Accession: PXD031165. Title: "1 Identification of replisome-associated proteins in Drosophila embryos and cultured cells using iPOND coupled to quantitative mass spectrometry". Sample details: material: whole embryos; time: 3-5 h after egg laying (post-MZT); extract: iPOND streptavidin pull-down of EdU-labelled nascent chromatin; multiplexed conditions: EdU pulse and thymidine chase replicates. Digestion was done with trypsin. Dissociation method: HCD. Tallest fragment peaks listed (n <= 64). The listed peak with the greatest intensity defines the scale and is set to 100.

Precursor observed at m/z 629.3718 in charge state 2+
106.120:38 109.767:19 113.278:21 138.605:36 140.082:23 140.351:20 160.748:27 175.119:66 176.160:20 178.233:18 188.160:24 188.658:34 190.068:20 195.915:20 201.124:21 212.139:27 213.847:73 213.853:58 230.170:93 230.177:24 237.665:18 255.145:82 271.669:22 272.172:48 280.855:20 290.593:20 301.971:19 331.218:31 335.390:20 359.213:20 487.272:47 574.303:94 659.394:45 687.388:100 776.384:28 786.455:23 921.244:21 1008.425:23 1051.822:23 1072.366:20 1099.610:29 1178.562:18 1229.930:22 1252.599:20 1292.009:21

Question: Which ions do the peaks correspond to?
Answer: 175.119 = y1+ +R, 272.172 = y2+ +P, 359.213 = b1+ +[+229.1629]-E, 487.272 = b2+ +Q, 574.303 = b3+ +S, 687.388 = b4+ +L, 786.455 = b5+ +V, 255.145 = y2-NH3+, 331.218 = a1+, 659.394 = a4+, 230.170 = intact tag

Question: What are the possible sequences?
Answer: {"[+229.1629]-EQSLVLSPR": "99%"}

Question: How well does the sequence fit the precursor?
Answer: Theory gives m/z 629.3718; the error is then -0.1 ppm.